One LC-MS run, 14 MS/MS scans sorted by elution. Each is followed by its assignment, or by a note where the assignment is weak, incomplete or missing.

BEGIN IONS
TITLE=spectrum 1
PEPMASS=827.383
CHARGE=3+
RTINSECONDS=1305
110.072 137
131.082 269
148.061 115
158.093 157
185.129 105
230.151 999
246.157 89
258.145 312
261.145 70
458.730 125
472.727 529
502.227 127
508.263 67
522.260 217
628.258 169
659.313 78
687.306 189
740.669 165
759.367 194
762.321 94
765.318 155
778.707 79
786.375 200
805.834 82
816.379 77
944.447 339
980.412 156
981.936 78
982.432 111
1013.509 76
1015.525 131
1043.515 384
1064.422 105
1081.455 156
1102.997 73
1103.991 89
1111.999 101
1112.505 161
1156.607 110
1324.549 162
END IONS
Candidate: [Carbamidomethyl]-TVETRDGQVINETSQHHDDLE 0.70; else none of these 0.30
Peaks accounted for: 148.061 (y1), 261.145 (y2), 628.258 (y5), 765.318 (y6), 980.412 (y8), 1081.455 (y9), 1324.549 (y11), 1111.999 (y19 2+), 258.145 (b2), 759.367 (b6), 816.379 (b7), 944.447 (b8), 472.727 (b8 2+), 1043.515 (b9), 522.260 (b9 2+), 1156.607 (b10), 1064.422 (y9-NH3), 1102.997 (y19-H2O 2+), 131.082 (a1), 230.151 (a2), 1015.525 (a9), 502.227 (int. ETRD), 110.072 (H immonium), 1112.505 (y19 2+ 13C)

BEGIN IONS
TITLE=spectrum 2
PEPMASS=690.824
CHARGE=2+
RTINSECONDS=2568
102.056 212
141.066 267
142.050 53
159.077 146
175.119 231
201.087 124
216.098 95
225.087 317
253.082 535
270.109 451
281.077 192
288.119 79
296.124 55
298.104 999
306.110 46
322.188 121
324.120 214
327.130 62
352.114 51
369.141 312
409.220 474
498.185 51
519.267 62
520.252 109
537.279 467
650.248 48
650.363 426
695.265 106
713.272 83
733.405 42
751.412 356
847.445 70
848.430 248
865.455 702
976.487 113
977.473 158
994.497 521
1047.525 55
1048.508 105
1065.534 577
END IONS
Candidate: [Carbamidomethyl]-EEAENTLQSFR 0.45; else EE[Carbamidomethyl]AENTLQSFR 0.15; else E[Carbamidomethyl]EAENTLQSFR 0.10; else none of these 0.30
Peaks accounted for under the best match: 175.119 (y1), 322.188 (y2), 409.220 (y3), 537.279 (y4), 650.363 (y5), 751.412 (y6), 865.455 (y7), 994.497 (y8), 1065.534 (y9), 519.267 (y4-H2O), 520.252 (y4-NH3), 733.405 (y6-H2O), 847.445 (y7-H2O), 848.430 (y7-NH3), 976.487 (y8-H2O), 977.473 (y8-NH3), 1047.525 (y9-H2O), 1048.508 (y9-NH3), 298.104 (b2-H2O), 369.141 (b3-H2O), 498.185 (b4-H2O), 713.272 (b6-H2O), 159.077 (a1), 288.119 (a2), 201.087 (int. EA), 216.098 (int. NT), 102.056 (E immonium)

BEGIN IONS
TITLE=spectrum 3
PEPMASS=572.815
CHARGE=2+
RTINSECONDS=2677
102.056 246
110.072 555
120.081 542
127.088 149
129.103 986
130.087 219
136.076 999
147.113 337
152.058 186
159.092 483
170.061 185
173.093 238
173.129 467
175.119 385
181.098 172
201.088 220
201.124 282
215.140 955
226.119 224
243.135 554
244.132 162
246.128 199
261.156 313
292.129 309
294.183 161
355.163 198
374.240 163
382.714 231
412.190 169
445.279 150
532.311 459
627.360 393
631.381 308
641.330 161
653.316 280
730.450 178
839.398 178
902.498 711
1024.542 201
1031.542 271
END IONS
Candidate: IEGDVVSALNK 0.99
PTMs: none
Peaks accounted for: 147.113 (y1), 261.156 (y2), 374.240 (y3), 445.279 (y4), 532.311 (y5), 631.381 (y6), 730.450 (y7), 902.498 (y9), 1031.542 (y10), 243.135 (b2), 129.103 (y1-H2O), 130.087 (y1-NH3), 244.132 (y2-NH3), 215.140 (a2), 102.056 (E immonium)

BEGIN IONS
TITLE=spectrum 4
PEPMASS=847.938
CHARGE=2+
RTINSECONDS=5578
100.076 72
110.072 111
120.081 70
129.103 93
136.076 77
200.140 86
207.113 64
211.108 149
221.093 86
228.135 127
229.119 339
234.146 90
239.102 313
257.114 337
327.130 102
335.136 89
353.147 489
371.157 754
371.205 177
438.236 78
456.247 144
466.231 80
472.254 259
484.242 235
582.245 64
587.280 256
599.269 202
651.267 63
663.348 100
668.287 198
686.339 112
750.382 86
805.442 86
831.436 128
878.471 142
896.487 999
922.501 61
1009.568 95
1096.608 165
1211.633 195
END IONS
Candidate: [Delta:H(2)C(2)]-ETNLDSLPLVDTHSK 0.90
PTMs: an acetaldehyde adduct on the N-terminus
Organism: Homo sapiens
Peaks accounted for: 234.146 (y2), 371.205 (y3), 472.254 (y4), 587.280 (y5), 896.487 (y8), 1009.568 (y9), 1096.608 (y10), 1211.633 (y11), 257.114 (b2), 371.157 (b3), 484.242 (b4), 599.269 (b5), 129.103 (y1-H2O), 878.471 (y8-H2O), 239.102 (b2-H2O), 353.147 (b3-H2O), 466.231 (b4-H2O), 582.245 (b5-NH3), 668.287 (b6-H2O), 229.119 (a2), 456.247 (a4), 200.140 (int. NL-CO), 228.135 (int. NL), 663.348 (int. PLVDTH), 110.072 (H immonium)

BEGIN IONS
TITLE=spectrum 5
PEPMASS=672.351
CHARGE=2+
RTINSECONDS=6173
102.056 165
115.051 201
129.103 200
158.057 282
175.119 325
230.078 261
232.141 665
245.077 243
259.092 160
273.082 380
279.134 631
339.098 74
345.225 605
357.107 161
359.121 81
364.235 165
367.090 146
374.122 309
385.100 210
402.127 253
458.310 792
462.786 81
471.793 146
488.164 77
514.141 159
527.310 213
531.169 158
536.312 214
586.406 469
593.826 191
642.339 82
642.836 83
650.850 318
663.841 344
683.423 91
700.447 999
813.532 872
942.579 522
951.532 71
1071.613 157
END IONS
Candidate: [Carbamyl]-NDEELNKLLGR 0.90
PTMs: carbamylation on the N-terminus
Peaks accounted for: 175.119 (y1), 232.141 (y2), 345.225 (y3), 458.310 (y4), 586.406 (y5), 700.447 (y6), 813.532 (y7), 942.579 (y8), 471.793 (y8 2+), 1071.613 (y9), 536.312 (y9 2+), 593.826 (y10 2+), 158.057 (b1), 273.082 (b2), 402.127 (b3), 531.169 (b4), 683.423 (y6-NH3), 462.786 (y8-H2O 2+), 527.310 (y9-H2O 2+), 385.100 (b3-NH3), 514.141 (b4-NH3), 663.841 (p-NH3 2+), 245.077 (int. DE), 259.092 (int. EE), 374.122 (int. DEE), 102.056 (E immonium)

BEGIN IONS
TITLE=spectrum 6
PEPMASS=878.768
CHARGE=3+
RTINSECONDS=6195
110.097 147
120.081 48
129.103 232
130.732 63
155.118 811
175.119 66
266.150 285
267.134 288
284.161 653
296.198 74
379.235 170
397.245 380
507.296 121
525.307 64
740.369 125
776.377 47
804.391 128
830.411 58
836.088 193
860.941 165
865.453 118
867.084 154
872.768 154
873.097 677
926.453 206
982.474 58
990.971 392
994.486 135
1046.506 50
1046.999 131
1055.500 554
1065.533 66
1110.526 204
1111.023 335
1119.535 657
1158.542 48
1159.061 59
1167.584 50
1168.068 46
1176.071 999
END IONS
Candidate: [Delta:H(2)C(2)]-EKLQEEMLQREEAENTLQSFR 0.80; else none of these 0.20
Peaks accounted for: 175.119 (y1), 865.453 (y7), 994.486 (y8), 1065.533 (y9), 740.369 (y12 2+), 804.391 (y13 2+), 860.941 (y14 2+), 926.453 (y15 2+), 990.971 (y16 2+), 1055.500 (y17 2+), 1119.535 (y18 2+), 1176.071 (y19 2+), 284.161 (b2), 397.245 (b3), 525.307 (b4), 982.474 (y16-NH3 2+), 1046.506 (y17-H2O 2+), 1046.999 (y17-NH3 2+), 1110.526 (y18-H2O 2+), 1111.023 (y18-NH3 2+), 266.150 (b2-H2O), 267.134 (b2-NH3), 379.235 (b3-H2O), 507.296 (b4-H2O), 776.377 (b12-H2O 2+), 872.768 (p-H2O 3+), 873.097 (p-NH3 3+), 120.081 (F immonium)

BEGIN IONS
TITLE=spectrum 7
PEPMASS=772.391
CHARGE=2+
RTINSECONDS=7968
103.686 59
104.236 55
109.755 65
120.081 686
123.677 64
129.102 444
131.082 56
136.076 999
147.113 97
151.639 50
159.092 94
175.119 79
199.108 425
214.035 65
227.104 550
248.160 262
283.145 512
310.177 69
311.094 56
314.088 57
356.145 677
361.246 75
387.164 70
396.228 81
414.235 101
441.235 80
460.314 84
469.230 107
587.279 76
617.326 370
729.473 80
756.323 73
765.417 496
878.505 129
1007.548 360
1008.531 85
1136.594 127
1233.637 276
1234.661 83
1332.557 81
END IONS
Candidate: FYPEEISSMVLTK 0.99
PTMs: none
Peaks accounted for: 147.113 (y1), 248.160 (y2), 361.246 (y3), 460.314 (y4), 765.417 (y7), 878.505 (y8), 1007.548 (y9), 1136.594 (y10), 1233.637 (y11), 617.326 (y11 2+), 129.102 (y1-H2O), 283.145 (a2), 199.108 (int. PE-CO), 227.104 (int. PE), 356.145 (int. PEE), 469.230 (int. PEEI), 120.081 (F immonium), 136.076 (Y immonium)

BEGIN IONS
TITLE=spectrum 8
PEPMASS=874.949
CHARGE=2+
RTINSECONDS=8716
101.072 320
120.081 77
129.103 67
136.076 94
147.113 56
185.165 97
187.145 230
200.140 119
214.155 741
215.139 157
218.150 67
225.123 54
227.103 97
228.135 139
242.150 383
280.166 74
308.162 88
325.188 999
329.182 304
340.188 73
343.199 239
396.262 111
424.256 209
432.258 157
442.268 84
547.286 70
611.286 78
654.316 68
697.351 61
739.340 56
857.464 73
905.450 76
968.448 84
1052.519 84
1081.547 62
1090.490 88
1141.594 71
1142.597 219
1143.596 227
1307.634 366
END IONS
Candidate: [Carbamidomethyl]-ALTVPELTQQMFDAK 0.70; else none of these 0.30
Peaks accounted for: 147.113 (y1), 218.150 (y2), 611.286 (y5), 739.340 (y6), 968.448 (y8), 1081.547 (y9), 1307.634 (y11), 654.316 (y11 2+), 242.150 (b2), 343.199 (b3), 442.268 (b4), 129.103 (y1-H2O), 200.140 (y2-H2O), 325.188 (b3-H2O), 424.256 (b4-H2O), 101.072 (a1), 214.155 (a2), 187.145 (int. LT-CO), 215.139 (int. LT), 227.103 (int. PE), 340.188 (int. PEL), 697.351 (int. PELTQQ), 120.081 (F immonium)

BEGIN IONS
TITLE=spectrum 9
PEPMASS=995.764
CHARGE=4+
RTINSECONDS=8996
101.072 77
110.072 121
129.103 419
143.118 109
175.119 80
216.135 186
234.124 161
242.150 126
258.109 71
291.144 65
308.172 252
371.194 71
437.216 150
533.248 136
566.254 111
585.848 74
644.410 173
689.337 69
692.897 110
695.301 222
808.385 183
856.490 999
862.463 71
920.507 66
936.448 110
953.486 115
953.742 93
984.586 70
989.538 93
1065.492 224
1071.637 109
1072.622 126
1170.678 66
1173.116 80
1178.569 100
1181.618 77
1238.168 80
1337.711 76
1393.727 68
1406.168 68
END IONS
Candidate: [Carbamidomethyl]-LHEEEIQELQAQIQEQHVQIDVDVSKPDLTAALR 0.55; else LH[Carbamidomethyl]EEEIQELQAQIQEQHVQIDVDVSKPDLTAALR 0.15; else none of these 0.30
Peaks accounted for under the best match: 175.119 (y1), 644.410 (y6), 856.490 (y8), 984.586 (y9), 1170.678 (y11), 585.848 (y11 2+), 692.897 (y13 2+), 920.507 (y17 2+), 1181.618 (y21 2+), 1238.168 (y22 2+), 1337.711 (y24 2+), 308.172 (b2), 437.216 (b3), 566.254 (b4), 695.301 (b5), 808.385 (b6), 936.448 (b7), 1065.492 (b8), 533.248 (b8 2+), 1178.569 (b9), 689.337 (b11 2+), 862.463 (y16-NH3 2+), 1173.116 (y21-NH3 2+), 143.118 (a1), 216.135 (int. SK), 242.150 (int. IQ), 258.109 (int. QE), 371.194 (int. EIQ), 101.072 (Q immonium), 110.072 (H immonium)

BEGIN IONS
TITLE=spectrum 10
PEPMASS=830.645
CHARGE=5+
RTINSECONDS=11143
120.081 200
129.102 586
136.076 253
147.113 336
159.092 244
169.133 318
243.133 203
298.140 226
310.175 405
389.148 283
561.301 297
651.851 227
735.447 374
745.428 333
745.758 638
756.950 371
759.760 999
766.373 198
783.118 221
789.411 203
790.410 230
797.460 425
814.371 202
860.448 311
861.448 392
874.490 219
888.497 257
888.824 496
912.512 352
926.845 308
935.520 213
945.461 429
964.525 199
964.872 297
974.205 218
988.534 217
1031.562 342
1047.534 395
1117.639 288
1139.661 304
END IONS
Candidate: unknown

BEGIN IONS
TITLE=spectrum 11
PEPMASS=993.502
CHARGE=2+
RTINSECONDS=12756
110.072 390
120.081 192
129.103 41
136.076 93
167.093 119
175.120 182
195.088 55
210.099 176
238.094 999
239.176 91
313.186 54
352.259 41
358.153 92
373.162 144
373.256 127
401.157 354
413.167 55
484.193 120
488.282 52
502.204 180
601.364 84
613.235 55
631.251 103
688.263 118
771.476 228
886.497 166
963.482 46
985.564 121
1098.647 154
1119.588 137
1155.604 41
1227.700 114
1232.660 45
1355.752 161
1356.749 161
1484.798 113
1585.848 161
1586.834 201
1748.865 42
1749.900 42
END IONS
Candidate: [Carbamyl]-GHYTEGAELVDAVLDVVR 0.90
PTMs: carbamylation on the N-terminus
Peaks accounted for: 175.120 (y1), 373.256 (y3), 488.282 (y4), 601.364 (y5), 771.476 (y7), 886.497 (y8), 985.564 (y9), 1098.647 (y10), 1227.700 (y11), 1355.752 (y13), 1484.798 (y14), 1585.848 (y15), 238.094 (b2), 401.157 (b3), 502.204 (b4), 631.251 (b5), 688.263 (b6), 484.193 (b4-H2O), 613.235 (b5-H2O), 210.099 (a2), 373.162 (a3), 110.072 (H immonium), 136.076 (Y immonium), 1356.749 (y13 13C)

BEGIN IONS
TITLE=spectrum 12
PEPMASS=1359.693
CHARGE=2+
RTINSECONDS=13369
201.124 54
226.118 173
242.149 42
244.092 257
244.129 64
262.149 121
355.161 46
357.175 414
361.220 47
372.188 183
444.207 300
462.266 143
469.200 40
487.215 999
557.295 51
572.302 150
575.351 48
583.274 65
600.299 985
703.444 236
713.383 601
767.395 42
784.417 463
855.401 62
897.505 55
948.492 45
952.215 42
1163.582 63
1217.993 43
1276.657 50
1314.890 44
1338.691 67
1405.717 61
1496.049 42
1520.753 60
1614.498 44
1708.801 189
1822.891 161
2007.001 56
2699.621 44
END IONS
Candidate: [Carbamyl]-SLQDIIAILGMDELSEEDKLTVSR 0.90
PTMs: carbamylation on the N-terminus
Organism: Homo sapiens
Peaks accounted for: 262.149 (y2), 361.220 (y3), 462.266 (y4), 575.351 (y5), 703.444 (y6), 1163.582 (y10), 1405.717 (y12), 1520.753 (y13), 1708.801 (y15), 244.129 (b2), 372.188 (b3), 487.215 (b4), 600.299 (b5), 713.383 (b6), 784.417 (b7), 897.505 (b8), 226.118 (b2-H2O), 355.161 (b3-NH3), 469.200 (b4-H2O), 583.274 (b5-NH3), 767.395 (b7-NH3), 572.302 (a5), 201.124 (int. LS), 242.149 (int. LQ), 244.092 (int. QD), 357.175 (int. LQD)

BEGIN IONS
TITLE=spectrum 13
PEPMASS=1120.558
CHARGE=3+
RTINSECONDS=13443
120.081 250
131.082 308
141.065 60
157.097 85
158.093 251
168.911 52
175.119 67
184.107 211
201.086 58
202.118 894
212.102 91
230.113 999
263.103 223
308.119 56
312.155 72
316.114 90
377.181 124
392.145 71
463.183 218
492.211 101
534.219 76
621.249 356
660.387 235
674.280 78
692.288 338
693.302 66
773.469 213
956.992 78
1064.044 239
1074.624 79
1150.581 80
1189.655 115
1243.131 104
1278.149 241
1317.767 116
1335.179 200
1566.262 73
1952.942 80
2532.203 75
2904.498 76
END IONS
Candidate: [Carbamidomethyl]-TAFDEAIAELDTLSEESYKDSTLIMQLLR 0.75; else none of these 0.25
Peaks accounted for: 175.119 (y1), 660.387 (y5), 773.469 (y6), 1074.624 (y9), 1189.655 (y10), 1317.767 (y11), 956.992 (y16 2+), 1064.044 (y18 2+), 1278.149 (y22 2+), 230.113 (b2), 377.181 (b3), 492.211 (b4), 621.249 (b5), 692.288 (b6), 158.093 (y1-NH3), 212.102 (b2-H2O), 674.280 (b6-H2O), 131.082 (a1), 202.118 (a2), 201.086 (int. EA), 263.103 (int. FD), 316.114 (int. DEA), 392.145 (int. FDE), 463.183 (int. AFDE), 120.081 (F immonium)

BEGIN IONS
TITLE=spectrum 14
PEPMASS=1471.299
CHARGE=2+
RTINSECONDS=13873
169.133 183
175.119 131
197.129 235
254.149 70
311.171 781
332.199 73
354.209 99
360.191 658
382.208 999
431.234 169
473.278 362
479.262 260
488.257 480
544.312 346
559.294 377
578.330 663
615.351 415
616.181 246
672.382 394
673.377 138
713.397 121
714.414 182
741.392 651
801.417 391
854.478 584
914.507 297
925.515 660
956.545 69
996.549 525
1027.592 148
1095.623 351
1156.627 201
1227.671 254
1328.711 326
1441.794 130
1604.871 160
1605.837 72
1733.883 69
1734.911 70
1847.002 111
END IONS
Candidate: [Delta:H(2)C(2)]-VGAGAPVYLAAVLEYLTAEILELAGNAAR 0.90
PTMs: an acetaldehyde adduct on the N-terminus
Peaks accounted for: 175.119 (y1), 431.234 (y4), 488.257 (y5), 559.294 (y6), 672.382 (y7), 801.417 (y8), 914.507 (y9), 1027.592 (y10), 1156.627 (y11), 1227.671 (y12), 1328.711 (y13), 1441.794 (y14), 1604.871 (y15), 1733.883 (y16), 1847.002 (y17), 254.149 (b3), 311.171 (b4), 382.208 (b5), 479.262 (b6), 578.330 (b7), 741.392 (b8), 854.478 (b9), 925.515 (b10), 996.549 (b11), 1095.623 (b12), 713.397 (a8), 169.133 (int. PV-CO), 197.129 (int. PV), 360.191 (int. PVY), 473.278 (int. PVYL), 544.312 (int. PVYLA), 615.351 (int. PVYLAA)

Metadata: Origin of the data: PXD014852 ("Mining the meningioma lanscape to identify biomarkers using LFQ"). Derived from Homo sapiens. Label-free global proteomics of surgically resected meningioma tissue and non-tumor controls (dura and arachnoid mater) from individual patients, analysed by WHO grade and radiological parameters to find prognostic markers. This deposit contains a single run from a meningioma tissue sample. Sample details: material: brain tumor tissue; clinical group: meningioma. Proteins were subjected to digestion with trypsin. Acquired on Q Exactive with HCD.